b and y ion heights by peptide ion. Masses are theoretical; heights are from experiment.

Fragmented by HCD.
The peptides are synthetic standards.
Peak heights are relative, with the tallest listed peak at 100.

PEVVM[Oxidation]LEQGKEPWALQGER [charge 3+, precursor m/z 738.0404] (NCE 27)
175.12:8 <y1>
227.10:63 <b2>
326.17:43 <b3>
361.18:10 <y3>
425.24:13 <b4>
478.75:46 <y8++>
489.24:17 <y4>
543.27:1 <y9++>
564.29:1 <b10++>
572.27:13 <b5>
602.33:22 <y5>
607.32:4 <y10++>
628.81:35 <b11++>
635.83:8 <y11++>
673.36:32 <y6>
677.34:6 <b12++>
685.36:12 <b6>
699.86:10 <y12++>
764.38:11 <y13++>
770.38:2 <b13++>
805.90:3 <b14++>
814.40:11 <b7>
820.92:13 <y14++>
859.44:16 <y7>
862.44:16 <b15++>
894.44:26 <y15++>
926.47:2 <b16++>
942.46:8 <b8>
943.98:37 <y16++>
956.49:100 <y8>
993.51:40 <y17++>
999.48:5 <b9>
1058.03:15 <y18++>
1085.54:23 <y9>
1127.58:4 <b10>
1213.63:3 <y10>
1256.62:11 <b11>
1270.65:7 <y11>
1398.71:4 <y12>
1527.76:3 <y13>

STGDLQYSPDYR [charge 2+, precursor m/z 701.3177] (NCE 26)
175.12:7 <y1>
189.09:18 <b2>
246.11:2 <b3>
338.18:46 <y2>
361.14:30 <b4>
453.21:2 <y3>
464.71:3 <y7++>
474.22:20 <b5>
521.25:3 <y8++>
550.26:44 <y4>
602.28:14 <b6>
607.28:3 <y10++>
637.29:77 <y5>
657.80:3 <y11++>
765.34:10 <b7>
800.36:100 <y6>
852.37:5 <b8>
928.42:57 <y7>
1041.50:14 <y8>
1064.45:2 <b10>
1156.53:5 <y9>
1213.55:16 <y10>

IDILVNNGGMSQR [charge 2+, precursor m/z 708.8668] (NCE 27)
175.12:5 <y1>
229.12:20 <b2>
303.18:3 <y2>
342.20:63 <b3>
390.21:9 <y3>
432.19:2 <y8++>
455.29:21 <b4>
481.73:3 <y9++>
521.25:4 <y4>
538.27:5 <y10++>
554.35:8 <b5>
578.27:7 <y5>
594.81:6 <y11++>
635.29:21 <y6>
668.40:1 <b6>
749.34:23 <y7>
782.44:1 <b7>
863.38:100 <y8>
962.45:76 <y9>
1075.53:32 <y10>
1188.62:5 <y11>
1303.64:3 <y12>